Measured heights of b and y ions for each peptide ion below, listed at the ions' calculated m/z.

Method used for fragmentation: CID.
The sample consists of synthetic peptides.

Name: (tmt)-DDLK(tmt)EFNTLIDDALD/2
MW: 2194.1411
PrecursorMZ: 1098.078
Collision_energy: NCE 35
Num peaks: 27
345.1971 3 b1
460.2241 9 b2
573.3082 2 b3
661.3039 6 y6
711.3875 16 b8^2+
767.9295 27 b9^2+
774.3880 1 y7
811.9274 2 y12^2+
824.4716 26 b10^2+
868.4694 4 y13^2+
875.4357 2 y8
881.9850 56 b11^2+
925.9829 1 y14^2+
930.5660 19 b4
939.4985 100 b12^2+
975.0170 71 b13^2+
989.4786 3 y9
1031.5591 47 b14^2+
1059.6086 10 b5
1206.6770 4 b6
1265.5896 1 y11
1320.7200 6 b7
1421.7677 3 b8
1534.8517 2 b9
1647.9358 1 b10
1735.9315 3 y13
1850.9585 2 y14

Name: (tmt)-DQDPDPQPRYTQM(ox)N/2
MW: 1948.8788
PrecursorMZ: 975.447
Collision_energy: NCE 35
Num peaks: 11
345.1971 5 b1
473.2557 2 b2
588.2827 74 b3
800.3624 100 b5
835.9022 1 b12^2+
909.4199 3 b13^2+
925.4196 2 y7
1025.4738 3 b7
1150.5310 70 y9
1362.6107 30 y11
1605.6962 2 y13

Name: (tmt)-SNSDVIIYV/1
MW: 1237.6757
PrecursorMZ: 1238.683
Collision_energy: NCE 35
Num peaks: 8
431.2452 1 b2
518.2772 2 b3
633.3041 43 b4
732.3726 37 b5
845.4566 72 b6
922.4880 1 y8
958.5406 100 b7
1121.6040 59 b8

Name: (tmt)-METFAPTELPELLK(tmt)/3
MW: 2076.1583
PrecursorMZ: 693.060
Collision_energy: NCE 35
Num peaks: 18
376.2757 86 y1
414.7733 78 y5^2+
471.3153 12 y6^2+
489.3598 63 y2
490.2533 17 b2
535.8365 2 y7^2+
591.3010 2 b3
602.4438 20 y3
634.8868 15 y9^2+
670.4053 4 y10^2+
731.4865 6 y4
738.3694 33 b4
809.4065 38 b5
828.5392 100 y5
941.6233 6 y6
1007.5070 1 b7
1136.5496 16 b8
1249.6335 43 b9

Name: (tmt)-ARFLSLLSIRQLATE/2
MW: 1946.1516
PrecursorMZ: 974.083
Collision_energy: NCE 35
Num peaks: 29
301.2073 3 b1
415.7402 1 y7^2+
433.2293 1 y4
457.3084 7 b2
515.7982 5 y9^2+
559.3502 14 b8^2+
561.2878 2 y5
572.3402 2 y10^2+
604.3768 7 b3
615.8563 7 y11^2+
672.3983 18 y12^2+
693.9427 46 b10^2+
717.4609 15 b4
745.9325 5 y13^2+
757.9720 12 b11^2+
804.4929 8 b5
814.5141 25 b12^2+
823.9830 16 y14^2+
830.4730 11 y7
850.0327 18 b13^2+
900.5565 100 b14^2+
917.5770 22 b6
1030.6610 37 b7
1117.6931 9 b8
1143.6732 8 y10
1230.7771 25 b9
1343.7893 14 y12
1386.8783 2 b10
1490.8577 21 y13

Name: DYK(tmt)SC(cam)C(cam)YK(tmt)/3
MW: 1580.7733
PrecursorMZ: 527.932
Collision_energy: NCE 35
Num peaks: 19
270.1732 3 y2^2+
279.0975 7 b2
318.6814 9 b3^2+
350.1885 20 y3^2+
362.1974 9 b4^2+
376.2757 100 y1
430.2038 36 y4^2+
442.2127 35 b5^2+
473.7198 29 y5^2+
539.3391 69 y2
603.7597 24 b7^2+
636.3555 46 b3
652.3488 38 y6^2+
699.3697 69 y3
723.3875 19 b4
733.8804 14 y7^2+
859.4004 7 y4
883.4181 9 b5
946.4324 2 y5